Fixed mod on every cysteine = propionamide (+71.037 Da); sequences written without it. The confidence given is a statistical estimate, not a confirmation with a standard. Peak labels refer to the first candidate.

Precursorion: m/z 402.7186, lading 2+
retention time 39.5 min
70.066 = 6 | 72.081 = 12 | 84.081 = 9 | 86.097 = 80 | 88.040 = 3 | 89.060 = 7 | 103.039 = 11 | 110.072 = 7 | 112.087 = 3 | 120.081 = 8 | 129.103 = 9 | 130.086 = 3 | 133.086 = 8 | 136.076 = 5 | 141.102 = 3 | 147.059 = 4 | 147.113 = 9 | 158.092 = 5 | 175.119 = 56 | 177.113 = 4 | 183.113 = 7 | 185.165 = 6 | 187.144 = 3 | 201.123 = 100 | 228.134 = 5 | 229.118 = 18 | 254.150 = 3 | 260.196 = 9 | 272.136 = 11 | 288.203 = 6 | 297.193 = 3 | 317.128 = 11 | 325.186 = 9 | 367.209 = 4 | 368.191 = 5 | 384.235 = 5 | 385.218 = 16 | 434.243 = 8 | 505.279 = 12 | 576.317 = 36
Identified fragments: 147.11 y1, 260.20 y2, 434.24 y3, 505.28 y4, 576.32 y5, 229.12 b2, 129.10 y1-H2O, 130.09 y1-NH3, 88.04 a1, 201.12 a2, 317.13 int AAC, 84.08 imm K-NH3, 86.10 imm L/I
Peptide matches: {"DLAACIK": "firm, 98%"}
Monoisotopic mass: 803.4211 Da | Intensity explained: 58% | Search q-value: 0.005 | Source protein: Isocitrate dehydrogenase [NADP] cytoplasmic (IDH1, Q9XSG3) | Residues: 375-381 | Observed mass: 803.423 Da | Stretches of unproven order: D1-L2

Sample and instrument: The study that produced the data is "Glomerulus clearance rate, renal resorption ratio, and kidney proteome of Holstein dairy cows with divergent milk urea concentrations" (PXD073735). Origin (species): Bos taurus. Experimental condition: strain: German Holstein; material: kidney cortex and medulla; medium: total mixed ration, 15% crude protein. Proteins were proteolysed with trypsin. Data were collected on Q Exactive HF.